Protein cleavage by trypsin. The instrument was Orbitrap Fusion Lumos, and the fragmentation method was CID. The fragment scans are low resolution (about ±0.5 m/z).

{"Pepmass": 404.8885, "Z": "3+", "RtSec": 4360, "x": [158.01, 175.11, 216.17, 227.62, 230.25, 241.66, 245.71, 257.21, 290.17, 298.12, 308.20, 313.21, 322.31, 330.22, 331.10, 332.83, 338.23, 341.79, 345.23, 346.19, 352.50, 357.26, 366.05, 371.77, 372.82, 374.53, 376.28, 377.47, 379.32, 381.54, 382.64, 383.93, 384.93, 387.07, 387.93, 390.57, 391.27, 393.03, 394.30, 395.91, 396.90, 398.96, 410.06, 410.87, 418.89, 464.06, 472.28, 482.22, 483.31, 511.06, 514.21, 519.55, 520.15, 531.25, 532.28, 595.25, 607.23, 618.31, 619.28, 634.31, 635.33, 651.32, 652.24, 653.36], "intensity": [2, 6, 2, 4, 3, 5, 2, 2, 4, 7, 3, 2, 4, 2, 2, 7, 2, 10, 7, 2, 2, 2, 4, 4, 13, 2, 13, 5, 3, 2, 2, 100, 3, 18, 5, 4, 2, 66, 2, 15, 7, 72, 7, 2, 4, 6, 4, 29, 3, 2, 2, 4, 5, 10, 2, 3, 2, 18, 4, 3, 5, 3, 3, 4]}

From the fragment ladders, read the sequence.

The precursor is at m/z 404.8885, its charge is 3+, and its neutral mass is 1211.644 Da.

Series: y; read from: C-terminus; start: water plus a proton (19.018):
y1 175.11: +156.09 = R
y2 290.17: +115.06 = D
y4 531.25: +241.08 = a mass that would fit L/I + Q
y5 618.31: +87.06 = S
Remaining mass between the last y ion and MH+: 594.34 = a gap that this step does not resolve

From the N-terminus, the b series, with one proton (1.007) as its origin:
b1 345.23: +344.22 = D with the terminal +229.16
b2 482.22: +136.99 = H
b3 595.25: +113.03 = L/I

Reading, N- to C-terminus: (+229.16)-DHLS<gap 241.08>DR (unresolved stretches are given as masses). Leu and Ile weigh the same, so both are written L.

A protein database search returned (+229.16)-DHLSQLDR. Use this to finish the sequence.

QL weighs 241.143, for the gap of 241.08.
Total: 1211.646 Da calculated, 1211.644 Da from the precursor.

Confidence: fairly confident, 95%
Labelled peaks: y1 175.11 | y2 290.17 | b4^2 341.79 | b1 345.23 | precursor-18^3 398.96 | b2 482.22 | b2 M+1 483.31 | y4 531.25 | y4 M+1 532.28 | b3 595.25 | y5 618.31 | y5 M+1 619.28